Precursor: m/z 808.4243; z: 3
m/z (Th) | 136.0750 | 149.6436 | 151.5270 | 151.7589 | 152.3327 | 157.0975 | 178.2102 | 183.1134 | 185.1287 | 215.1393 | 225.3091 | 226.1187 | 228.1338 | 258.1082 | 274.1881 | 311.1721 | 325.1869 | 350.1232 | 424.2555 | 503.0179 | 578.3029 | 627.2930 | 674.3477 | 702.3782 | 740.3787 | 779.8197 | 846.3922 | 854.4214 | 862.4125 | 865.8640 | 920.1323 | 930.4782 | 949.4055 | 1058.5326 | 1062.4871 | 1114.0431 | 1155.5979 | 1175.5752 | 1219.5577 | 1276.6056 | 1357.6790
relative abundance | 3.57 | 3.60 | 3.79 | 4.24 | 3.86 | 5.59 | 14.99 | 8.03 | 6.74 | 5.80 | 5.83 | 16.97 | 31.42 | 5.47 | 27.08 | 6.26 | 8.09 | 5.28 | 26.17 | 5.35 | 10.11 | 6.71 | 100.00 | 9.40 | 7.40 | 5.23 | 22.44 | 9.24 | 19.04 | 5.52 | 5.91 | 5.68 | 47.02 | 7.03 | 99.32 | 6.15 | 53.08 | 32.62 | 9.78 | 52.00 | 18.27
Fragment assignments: 1155.5979 -> y10, 228.1338 -> b2, 274.1881 -> y2, 1357.6790 -> y12, 578.3029 -> y10++, 702.3782 -> y6, 854.4214 -> b8, 325.1869 -> b3, 1058.5326 -> y9, 627.2930 -> internal PQC[+57.0215]GAI, 930.4782 -> y8
Candidate peptides:
#1 QVPQC[+57.0215]GAIIVTTPQEVAIEDVR (45%)
#2 QVPQC[+57.0215]GAILVTTPQEVAIEDVR (45%)
Measured neutral mass: 2422.251 Da

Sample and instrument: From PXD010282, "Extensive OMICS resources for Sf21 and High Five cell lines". Species listed for the study: Spodoptera frugiperda and Trichoplusia ni. Experimental condition: strain: High Five; material: cells; extract: tryptic peptides, high pH reversed-phase prefractionated; method: MaxQuant Andromeda peak list, HCD FTMS. Peptides were generated by digestion with trypsin. Fragment m/z values are singly charged equivalents where a charge could be assigned, and as recorded otherwise.